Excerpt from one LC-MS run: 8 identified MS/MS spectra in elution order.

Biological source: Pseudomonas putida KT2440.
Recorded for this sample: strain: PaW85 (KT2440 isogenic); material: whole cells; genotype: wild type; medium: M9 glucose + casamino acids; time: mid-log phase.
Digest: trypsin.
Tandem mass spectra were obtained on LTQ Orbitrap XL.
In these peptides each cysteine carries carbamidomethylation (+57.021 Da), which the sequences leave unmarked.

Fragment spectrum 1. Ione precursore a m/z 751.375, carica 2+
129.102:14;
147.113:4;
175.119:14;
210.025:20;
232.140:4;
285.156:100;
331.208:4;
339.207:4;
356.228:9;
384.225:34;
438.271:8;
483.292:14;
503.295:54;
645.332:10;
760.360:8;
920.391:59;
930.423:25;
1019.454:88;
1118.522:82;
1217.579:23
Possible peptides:
1. VGQVVVCDQGEVGR (99%)
Peaks accounted for: 129.102 -> a2; 175.119 -> y1; 232.140 -> y2; 285.156 -> b3; 331.208 -> y3; 356.228 -> a4; 384.225 -> b4; 483.292 -> b5; 645.332 -> y6; 760.360 -> y7; 920.391 -> y8; 1019.454 -> y9; 1118.522 -> y10; 1217.579 -> y11

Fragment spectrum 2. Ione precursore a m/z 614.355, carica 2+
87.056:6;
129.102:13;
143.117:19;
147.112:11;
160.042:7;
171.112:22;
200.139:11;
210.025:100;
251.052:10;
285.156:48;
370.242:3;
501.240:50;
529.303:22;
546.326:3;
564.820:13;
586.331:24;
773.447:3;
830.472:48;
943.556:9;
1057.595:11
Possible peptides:
1. VANLGNLGDKVK (99%)
Peaks accounted for: 87.056 -> imm. N; 129.102 -> y1-H2O; 143.117 -> a2; 147.112 -> y1; 171.112 -> b2; 285.156 -> b3; 529.303 -> y10^2+; 546.326 -> y5; 564.820 -> y11^2+; 773.447 -> y7; 830.472 -> y8; 943.556 -> y9; 1057.595 -> y10

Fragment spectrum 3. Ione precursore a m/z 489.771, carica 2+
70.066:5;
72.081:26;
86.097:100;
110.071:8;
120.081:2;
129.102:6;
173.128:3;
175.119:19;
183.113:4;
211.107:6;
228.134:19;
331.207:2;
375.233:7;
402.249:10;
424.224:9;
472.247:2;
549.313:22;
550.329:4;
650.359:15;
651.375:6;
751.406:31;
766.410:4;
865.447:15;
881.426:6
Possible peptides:
1. INTTFAGVR (85%)
2. LNTTFAGVR (10%)
The I/L forms fit the peaks equally well.
Peaks accounted for for the first candidate: 72.081 -> imm. V; 86.097 -> imm. L/I; 120.081 -> imm. F; 175.119 -> y1; 211.107 -> b2-NH3; 228.134 -> b2; 331.207 -> y3; 402.249 -> y4; 424.224 -> y8-H2O^2+; 549.313 -> y5; 650.359 -> y6; 751.406 -> y7; 865.447 -> y8

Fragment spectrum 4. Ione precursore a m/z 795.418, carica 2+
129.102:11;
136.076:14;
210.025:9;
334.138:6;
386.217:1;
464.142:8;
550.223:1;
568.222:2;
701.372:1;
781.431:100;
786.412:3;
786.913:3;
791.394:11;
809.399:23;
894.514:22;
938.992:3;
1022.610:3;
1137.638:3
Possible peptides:
1. STYTDKLPGQINPR (90%)
Peaks accounted for: 136.076 -> imm. Y; 334.138 -> b3-H2O; 386.217 -> y3; 550.223 -> b5-H2O; 568.222 -> b5; 701.372 -> y12^2+; 781.431 -> y7; 786.412 -> p-H2O^2+; 786.913 -> p-NH3^2+; 791.394 -> b7-H2O; 809.399 -> b7; 894.514 -> y8; 1022.610 -> y9; 1137.638 -> y10

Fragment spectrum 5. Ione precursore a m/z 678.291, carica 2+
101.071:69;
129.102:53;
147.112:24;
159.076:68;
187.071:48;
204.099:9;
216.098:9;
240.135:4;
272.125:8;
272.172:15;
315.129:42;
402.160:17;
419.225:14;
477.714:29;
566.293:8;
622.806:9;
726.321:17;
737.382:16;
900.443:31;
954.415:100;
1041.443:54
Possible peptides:
1. DAQSPMCFTNGK (99%)
Peaks accounted for: 101.071 -> imm. Q; 129.102 -> y1-H2O; 147.112 -> y1; 159.076 -> a2; 187.071 -> b2; 216.098 -> internal QS; 315.129 -> b3; 402.160 -> b4; 419.225 -> y4; 477.714 -> y8^2+; 566.293 -> y5; 726.321 -> y6; 954.415 -> y8; 1041.443 -> y9

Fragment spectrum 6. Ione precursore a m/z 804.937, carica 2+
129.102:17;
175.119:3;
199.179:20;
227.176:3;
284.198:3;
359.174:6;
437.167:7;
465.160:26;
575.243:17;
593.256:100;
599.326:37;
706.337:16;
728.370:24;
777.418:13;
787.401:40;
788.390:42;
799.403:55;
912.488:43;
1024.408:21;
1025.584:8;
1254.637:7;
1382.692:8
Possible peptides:
1. LLGANDLLAEGPAGAAR (99%)
Peaks accounted for: 175.119 -> y1; 199.179 -> a2; 227.176 -> b2; 284.198 -> b3; 599.326 -> y7; 728.370 -> y8; 799.403 -> y9; 912.488 -> y10; 1025.584 -> y11; 1254.637 -> y13; 1382.692 -> y15

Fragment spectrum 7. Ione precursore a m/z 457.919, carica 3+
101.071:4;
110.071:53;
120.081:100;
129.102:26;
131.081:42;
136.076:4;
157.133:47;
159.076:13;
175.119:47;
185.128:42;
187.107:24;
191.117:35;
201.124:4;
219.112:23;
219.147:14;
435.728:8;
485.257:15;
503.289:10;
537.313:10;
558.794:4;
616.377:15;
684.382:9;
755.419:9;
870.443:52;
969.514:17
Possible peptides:
1. LAAFVDAFYAKR (99%)
Peaks accounted for: 120.081 -> imm. F; 136.076 -> imm. Y; 157.133 -> a2; 175.119 -> y1; 185.128 -> b2; 191.117 -> internal AF-CO; 219.112 -> internal AF; 435.728 -> y7^2+; 485.257 -> y8^2+; 537.313 -> y4; 558.794 -> y9^2+; 684.382 -> y5; 755.419 -> y6; 870.443 -> y7; 969.514 -> y8

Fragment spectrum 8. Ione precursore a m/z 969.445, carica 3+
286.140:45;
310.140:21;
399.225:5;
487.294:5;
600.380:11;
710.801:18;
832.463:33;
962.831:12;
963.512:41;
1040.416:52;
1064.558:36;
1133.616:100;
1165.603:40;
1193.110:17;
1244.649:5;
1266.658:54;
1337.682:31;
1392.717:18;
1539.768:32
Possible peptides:
1. MNDHNNSINPETAMATTTMTMIQALR (90%)
Peaks accounted for: 487.294 -> y4; 600.380 -> y5; 710.801 -> b13-H2O^2+; 832.463 -> y7; 963.512 -> y8; 1040.416 -> b9; 1064.558 -> y9; 1165.603 -> y10; 1266.658 -> y11; 1337.682 -> y12; 1539.768 -> y14